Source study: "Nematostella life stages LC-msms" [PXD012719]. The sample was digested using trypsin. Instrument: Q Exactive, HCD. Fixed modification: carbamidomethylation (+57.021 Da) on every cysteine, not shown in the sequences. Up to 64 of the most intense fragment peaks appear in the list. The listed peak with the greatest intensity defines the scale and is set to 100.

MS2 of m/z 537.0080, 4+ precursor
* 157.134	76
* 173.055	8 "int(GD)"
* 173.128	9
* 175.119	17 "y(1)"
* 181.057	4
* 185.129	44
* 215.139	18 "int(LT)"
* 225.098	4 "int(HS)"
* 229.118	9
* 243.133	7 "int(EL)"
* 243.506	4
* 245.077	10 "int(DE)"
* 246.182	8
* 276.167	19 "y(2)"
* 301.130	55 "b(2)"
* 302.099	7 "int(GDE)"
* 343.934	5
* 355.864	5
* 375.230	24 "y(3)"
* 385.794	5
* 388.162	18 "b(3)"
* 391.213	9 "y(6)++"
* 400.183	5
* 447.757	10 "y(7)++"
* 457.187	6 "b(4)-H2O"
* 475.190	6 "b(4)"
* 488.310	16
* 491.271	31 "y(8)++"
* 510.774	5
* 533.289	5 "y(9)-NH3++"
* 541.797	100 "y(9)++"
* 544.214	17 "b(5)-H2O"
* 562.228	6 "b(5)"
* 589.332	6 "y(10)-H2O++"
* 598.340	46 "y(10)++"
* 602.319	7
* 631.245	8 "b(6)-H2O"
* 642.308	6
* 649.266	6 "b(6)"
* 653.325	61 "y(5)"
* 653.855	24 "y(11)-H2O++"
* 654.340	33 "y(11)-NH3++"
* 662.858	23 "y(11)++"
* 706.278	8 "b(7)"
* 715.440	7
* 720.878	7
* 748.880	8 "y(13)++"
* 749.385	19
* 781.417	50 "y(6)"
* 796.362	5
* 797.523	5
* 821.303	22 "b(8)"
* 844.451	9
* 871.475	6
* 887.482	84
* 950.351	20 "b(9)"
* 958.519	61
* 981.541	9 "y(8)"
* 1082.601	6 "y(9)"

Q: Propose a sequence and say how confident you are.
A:
#1 YHSSSSGDELTSLKDYVTR (0.99)
Apparently also in the isolation window: LAGDNLLEVK [z=2] - 185.129 b(2) | 246.182 y(2) | 488.310 y(4) | 715.440 y(6) | 887.482 y(8) | 958.519 y(9)